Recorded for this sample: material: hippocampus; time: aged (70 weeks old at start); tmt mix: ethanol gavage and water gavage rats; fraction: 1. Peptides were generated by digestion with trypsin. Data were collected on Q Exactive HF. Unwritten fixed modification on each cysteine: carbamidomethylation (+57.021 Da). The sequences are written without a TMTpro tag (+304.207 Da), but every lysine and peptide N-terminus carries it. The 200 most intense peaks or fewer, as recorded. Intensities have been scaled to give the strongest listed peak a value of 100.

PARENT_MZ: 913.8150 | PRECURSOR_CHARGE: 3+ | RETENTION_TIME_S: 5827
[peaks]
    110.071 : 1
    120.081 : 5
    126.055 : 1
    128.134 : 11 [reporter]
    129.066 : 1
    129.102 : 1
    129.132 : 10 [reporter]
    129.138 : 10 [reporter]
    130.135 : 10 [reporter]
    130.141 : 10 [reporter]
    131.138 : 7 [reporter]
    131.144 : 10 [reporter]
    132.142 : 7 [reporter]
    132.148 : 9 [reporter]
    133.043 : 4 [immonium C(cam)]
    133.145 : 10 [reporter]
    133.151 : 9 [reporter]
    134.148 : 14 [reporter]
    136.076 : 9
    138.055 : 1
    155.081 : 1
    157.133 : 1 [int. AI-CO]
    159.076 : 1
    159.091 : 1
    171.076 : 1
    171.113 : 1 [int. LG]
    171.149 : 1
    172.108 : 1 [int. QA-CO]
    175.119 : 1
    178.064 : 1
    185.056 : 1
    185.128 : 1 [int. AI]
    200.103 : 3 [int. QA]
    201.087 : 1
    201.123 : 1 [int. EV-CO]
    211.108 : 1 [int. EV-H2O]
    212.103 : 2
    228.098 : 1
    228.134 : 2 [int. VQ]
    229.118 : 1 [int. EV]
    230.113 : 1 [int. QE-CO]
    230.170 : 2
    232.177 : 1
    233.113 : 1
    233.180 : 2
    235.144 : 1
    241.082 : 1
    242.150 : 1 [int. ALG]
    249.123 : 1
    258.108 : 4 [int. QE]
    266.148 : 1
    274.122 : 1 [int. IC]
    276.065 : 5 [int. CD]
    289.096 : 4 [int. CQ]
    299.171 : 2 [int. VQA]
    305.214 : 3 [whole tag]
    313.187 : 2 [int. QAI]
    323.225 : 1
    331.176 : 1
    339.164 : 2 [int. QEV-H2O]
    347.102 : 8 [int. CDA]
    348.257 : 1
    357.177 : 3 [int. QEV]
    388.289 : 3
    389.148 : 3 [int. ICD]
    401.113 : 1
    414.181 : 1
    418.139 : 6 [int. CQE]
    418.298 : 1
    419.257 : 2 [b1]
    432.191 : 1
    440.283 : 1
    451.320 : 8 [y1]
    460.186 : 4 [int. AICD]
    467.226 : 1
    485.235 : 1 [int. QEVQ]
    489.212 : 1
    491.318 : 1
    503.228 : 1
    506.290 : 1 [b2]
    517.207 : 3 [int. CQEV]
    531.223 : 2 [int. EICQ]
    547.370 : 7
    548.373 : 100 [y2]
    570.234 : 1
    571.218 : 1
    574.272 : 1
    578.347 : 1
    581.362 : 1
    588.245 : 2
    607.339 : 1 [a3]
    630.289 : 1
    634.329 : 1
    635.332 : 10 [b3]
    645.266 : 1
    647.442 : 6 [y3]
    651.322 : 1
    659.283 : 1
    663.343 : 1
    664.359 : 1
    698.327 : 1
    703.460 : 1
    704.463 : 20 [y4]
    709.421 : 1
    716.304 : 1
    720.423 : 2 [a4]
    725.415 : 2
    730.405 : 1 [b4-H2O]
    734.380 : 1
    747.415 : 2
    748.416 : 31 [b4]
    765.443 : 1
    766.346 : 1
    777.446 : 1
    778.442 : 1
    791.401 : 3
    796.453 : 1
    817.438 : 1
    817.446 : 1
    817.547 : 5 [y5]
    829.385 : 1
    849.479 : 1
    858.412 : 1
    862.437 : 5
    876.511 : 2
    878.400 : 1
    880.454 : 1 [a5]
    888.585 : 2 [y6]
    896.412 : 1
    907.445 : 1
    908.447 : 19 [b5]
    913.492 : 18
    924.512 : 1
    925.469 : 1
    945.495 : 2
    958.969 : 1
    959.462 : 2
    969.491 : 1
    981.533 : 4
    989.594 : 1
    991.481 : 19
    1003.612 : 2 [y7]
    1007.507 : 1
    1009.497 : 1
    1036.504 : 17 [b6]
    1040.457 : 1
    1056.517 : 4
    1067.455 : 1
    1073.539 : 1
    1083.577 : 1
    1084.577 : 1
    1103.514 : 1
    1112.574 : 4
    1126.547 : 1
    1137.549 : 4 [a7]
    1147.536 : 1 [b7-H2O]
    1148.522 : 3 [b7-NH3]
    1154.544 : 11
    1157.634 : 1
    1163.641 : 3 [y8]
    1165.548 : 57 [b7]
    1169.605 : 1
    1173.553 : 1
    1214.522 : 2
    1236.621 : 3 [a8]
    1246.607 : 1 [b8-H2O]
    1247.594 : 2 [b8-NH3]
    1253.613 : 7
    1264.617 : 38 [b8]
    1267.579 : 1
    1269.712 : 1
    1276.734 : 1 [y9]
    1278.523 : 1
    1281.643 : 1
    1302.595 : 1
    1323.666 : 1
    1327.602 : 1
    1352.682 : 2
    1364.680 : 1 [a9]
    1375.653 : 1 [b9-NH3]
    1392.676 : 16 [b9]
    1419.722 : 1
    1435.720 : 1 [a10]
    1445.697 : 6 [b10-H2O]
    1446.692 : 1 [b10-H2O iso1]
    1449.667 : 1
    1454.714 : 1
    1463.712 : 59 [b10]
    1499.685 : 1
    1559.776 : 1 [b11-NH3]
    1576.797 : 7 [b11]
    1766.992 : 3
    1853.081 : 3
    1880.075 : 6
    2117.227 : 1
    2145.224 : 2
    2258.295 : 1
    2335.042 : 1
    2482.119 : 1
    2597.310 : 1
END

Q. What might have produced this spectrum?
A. NSEICQEVQAICDALGVPK
Estimated confidence: almost certain, 99%